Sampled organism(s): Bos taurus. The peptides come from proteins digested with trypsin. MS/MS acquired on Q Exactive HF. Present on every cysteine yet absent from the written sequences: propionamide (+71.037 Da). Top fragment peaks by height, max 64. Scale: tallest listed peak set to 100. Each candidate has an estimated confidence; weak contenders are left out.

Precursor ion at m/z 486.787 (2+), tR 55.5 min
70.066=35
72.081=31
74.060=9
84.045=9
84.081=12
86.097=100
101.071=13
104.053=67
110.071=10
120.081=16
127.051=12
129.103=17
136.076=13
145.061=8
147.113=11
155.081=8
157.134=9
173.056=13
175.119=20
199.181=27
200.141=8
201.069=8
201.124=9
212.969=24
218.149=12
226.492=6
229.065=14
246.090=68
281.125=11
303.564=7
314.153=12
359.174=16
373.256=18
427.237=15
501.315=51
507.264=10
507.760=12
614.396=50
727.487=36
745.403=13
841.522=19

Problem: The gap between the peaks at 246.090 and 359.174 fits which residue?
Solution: The gap is 113.084, which matches leucine or isoleucine (L/I), residue mass 113.084.

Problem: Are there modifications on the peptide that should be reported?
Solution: Nope.

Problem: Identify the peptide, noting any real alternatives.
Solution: MNLLQVVR
Confidence: very strong, 99%

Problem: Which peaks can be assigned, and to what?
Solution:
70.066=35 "unknown"
72.081=31 "Imm-V"
74.060=9 "unknown"
84.045=9 "Imm-Q-NH3"
84.081=12 "unknown"
86.097=100 "Imm-L/I"
101.071=13 "Imm-Q"
104.053=67 "Imm-M"
110.071=10 "unknown"
120.081=16 "unknown"
127.051=12 "unknown"
129.103=17 "unknown"
136.076=13 "unknown"
145.061=8 "unknown"
147.113=11 "unknown"
155.081=8 "unknown"
157.134=9 "unknown"
173.056=13 "unknown"
175.119=20 "y(1)"
199.181=27 "unknown"
200.141=8 "unknown"
201.069=8 "unknown"
201.124=9 "unknown"
212.969=24 "unknown"
218.149=12 "unknown"
226.492=6 "unknown"
229.065=14 "b(2)-NH3"
246.090=68 "b(2)"
281.125=11 "unknown"
303.564=7 "unknown"
314.153=12 "unknown"
359.174=16 "b(3)"
373.256=18 "y(3)"
427.237=15 "unknown"
501.315=51 "y(4)"
507.264=10 "unknown"
507.760=12 "unknown"
614.396=50 "y(5)"
727.487=36 "y(6)"
745.403=13 "unknown"
841.522=19 "y(7)"